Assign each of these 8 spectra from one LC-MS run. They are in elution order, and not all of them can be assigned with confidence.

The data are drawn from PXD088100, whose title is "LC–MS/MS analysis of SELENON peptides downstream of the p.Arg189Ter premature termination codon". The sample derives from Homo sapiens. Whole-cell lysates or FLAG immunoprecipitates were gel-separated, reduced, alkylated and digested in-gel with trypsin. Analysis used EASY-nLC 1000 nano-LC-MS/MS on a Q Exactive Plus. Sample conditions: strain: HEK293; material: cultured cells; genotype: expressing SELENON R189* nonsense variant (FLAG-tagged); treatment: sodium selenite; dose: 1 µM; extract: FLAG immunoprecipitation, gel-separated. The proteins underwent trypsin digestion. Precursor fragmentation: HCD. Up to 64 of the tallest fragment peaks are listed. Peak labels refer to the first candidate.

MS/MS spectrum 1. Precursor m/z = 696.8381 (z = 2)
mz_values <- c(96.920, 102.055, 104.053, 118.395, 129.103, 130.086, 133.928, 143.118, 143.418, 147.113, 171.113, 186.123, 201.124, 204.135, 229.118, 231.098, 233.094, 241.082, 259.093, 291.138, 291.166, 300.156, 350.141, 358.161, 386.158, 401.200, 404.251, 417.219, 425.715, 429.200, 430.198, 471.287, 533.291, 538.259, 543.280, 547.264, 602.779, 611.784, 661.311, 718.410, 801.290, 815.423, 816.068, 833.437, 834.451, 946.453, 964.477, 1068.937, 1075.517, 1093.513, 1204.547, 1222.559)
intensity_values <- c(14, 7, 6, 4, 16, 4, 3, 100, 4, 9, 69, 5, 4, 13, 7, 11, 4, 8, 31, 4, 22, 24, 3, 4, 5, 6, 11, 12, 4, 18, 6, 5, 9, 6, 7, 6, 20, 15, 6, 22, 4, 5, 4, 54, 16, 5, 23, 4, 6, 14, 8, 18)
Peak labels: -
Rank 1: no reliable match
A peptide near this m/z would explain some peaks: AVEEMNGKEISGK/2 at m/z 696.35, with y1 147.113, b2 171.113, y2 204.135, y3 291.166, b3 300.156, y4 404.251, b4 429.200, y5 533.291, y7 718.410

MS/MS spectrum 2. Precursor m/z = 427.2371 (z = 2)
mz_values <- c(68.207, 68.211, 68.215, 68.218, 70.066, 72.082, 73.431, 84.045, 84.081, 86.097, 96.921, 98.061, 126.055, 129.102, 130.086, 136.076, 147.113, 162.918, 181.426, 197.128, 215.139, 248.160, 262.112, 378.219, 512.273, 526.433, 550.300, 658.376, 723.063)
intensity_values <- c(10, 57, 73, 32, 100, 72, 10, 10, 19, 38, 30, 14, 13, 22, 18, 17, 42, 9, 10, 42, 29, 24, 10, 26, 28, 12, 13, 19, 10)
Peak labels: -
Rank 1: unidentified

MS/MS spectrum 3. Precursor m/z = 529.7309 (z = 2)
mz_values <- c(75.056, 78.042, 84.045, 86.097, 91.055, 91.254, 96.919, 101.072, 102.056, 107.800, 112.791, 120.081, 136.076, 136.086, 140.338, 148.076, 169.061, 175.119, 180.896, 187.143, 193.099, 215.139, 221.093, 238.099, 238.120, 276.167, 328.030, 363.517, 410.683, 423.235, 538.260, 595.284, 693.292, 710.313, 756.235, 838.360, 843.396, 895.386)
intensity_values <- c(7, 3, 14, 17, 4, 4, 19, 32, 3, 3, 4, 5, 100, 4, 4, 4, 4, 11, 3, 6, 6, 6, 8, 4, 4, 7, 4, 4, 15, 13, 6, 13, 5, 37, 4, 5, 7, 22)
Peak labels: -
Rank 1: no confident match

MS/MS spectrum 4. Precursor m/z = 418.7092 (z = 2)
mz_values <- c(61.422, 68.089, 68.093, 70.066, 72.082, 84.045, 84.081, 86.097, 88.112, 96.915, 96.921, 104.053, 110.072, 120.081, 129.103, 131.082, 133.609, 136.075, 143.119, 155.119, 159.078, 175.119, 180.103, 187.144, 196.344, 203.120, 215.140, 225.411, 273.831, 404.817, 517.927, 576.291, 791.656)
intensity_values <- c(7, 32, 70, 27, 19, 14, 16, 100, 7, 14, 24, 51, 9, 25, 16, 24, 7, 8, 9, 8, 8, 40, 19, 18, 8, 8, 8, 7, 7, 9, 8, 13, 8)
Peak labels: -
Rank 1: no peptide assigned

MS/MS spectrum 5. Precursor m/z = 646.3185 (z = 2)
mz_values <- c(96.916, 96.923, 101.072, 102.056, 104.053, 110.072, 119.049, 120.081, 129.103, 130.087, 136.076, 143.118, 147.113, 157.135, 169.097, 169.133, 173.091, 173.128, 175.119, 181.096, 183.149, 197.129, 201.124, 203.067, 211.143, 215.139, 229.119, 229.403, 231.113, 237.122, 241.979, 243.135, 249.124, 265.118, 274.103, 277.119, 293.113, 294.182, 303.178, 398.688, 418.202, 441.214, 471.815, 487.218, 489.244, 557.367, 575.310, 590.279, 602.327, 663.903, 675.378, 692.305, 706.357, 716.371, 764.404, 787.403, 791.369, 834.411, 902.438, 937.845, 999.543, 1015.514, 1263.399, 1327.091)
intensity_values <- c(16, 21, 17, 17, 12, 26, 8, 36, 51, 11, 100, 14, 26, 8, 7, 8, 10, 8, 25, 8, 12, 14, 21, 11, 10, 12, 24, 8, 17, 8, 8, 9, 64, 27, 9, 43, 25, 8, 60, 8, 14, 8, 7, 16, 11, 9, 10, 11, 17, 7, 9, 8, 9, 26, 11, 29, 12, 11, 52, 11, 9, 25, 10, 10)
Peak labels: -
Rank 1: no peptide assigned

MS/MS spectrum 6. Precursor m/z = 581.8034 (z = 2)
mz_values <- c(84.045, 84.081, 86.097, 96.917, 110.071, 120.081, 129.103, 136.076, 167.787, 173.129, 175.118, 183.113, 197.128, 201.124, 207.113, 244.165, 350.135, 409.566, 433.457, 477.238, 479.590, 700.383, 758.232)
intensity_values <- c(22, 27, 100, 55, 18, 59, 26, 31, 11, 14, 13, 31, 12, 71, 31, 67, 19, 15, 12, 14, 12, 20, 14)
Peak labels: -
Rank 1: no confident match

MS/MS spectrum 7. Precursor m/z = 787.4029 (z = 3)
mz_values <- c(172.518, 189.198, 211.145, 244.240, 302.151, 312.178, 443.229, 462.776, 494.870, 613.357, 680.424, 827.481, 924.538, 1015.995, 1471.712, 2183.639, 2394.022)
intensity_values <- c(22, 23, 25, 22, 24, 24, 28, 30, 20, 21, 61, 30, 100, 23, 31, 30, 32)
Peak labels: -
Rank 1: unidentified

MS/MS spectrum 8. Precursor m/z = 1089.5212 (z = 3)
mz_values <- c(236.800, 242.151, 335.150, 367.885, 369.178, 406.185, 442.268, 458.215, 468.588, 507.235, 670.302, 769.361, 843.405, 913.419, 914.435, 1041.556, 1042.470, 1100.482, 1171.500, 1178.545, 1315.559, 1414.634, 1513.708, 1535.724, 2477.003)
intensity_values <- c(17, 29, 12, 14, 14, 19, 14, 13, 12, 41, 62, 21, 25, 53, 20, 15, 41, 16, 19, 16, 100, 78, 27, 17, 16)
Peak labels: -
Rank 1: no confident match